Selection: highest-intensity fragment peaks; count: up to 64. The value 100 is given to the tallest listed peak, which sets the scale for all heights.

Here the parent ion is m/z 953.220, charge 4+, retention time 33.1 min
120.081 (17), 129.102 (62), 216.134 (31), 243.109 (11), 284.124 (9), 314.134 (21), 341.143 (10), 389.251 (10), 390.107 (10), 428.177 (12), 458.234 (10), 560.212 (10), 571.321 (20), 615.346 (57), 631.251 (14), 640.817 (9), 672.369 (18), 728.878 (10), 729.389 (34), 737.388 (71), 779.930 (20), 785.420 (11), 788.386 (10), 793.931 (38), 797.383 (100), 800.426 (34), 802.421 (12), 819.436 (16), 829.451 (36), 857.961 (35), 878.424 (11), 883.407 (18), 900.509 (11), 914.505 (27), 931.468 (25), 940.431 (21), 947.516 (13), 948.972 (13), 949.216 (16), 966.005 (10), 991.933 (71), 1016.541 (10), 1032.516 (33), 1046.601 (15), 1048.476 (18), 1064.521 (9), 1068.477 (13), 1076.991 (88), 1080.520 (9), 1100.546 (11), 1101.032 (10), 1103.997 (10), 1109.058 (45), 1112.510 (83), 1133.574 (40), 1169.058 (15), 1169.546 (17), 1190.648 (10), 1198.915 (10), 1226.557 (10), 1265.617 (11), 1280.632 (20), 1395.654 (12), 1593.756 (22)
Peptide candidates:
- SKNQLTFKVSGPADIAGICNGDPTDFTTMANPENKK 99%
Mods: none | Chemical formula: C163H261N45O56S2 | Share of listed intensity explained: 85% | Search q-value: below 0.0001 | Protein match: Glycoside hydrolase family 2 sugar binding (Amuc_0290, B2UMS6) | Observed mass: 3808.851 Da | Residues the ladder does not order: S1-K2, N3-Q4, K8-V9, S10-G11, P12-A13, G21-D22, P23-T24, F26-T27, P32-E33, N34-K36
Annotated peaks: 120.081 imm(F), 129.102 y1-H2O, 216.134 b2, 243.109 internal NQ, 284.124 internal PAD, 314.134 internal DPT, 341.143 internal NPE, 389.251 y3, 390.107 internal CNGD, 458.234 b4, 571.321 b5, 615.346 y5, 640.817 y11++, 672.369 b6, 728.878 b14-NH3++, 729.389 y6, 737.388 b14++, 785.420 b15-NH3++, 788.386 y14-H2O++, 793.931 b15++, 797.383 y14++, 800.426 y7, 819.436 b7, 829.451 b16++, 857.961 b17++, 883.407 y16++, 914.505 b18++, 931.468 y8, 940.431 y17++, 966.005 b19++, 991.933 y18++, 1032.516 y9, 1046.601 b9, 1048.476 y19++, 1068.477 y20-NH3++, 1076.991 y20++, 1080.520 y31+++, 1100.546 b22-NH3++, 1103.997 y21-NH3++, 1109.058 b22++, 1112.510 y21++, 1190.648 b11, 1198.915 y34+++, 1226.557 y23++, 1265.617 b25++, 1280.632 y11, 1395.654 y12, 1593.756 y14

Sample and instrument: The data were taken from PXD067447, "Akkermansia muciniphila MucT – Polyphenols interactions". The analysed material came from Akkermansia muciniphila ATCC BAA-835. Sample details: strain: MucT (ATCC BAA-835); material: cells; medium: basal medium; treatment: vehicle control; time: 21 h. Proteins were subjected to digestion with trypsin. The instrument was Orbitrap Exploris 480, and the fragmentation method was HCD.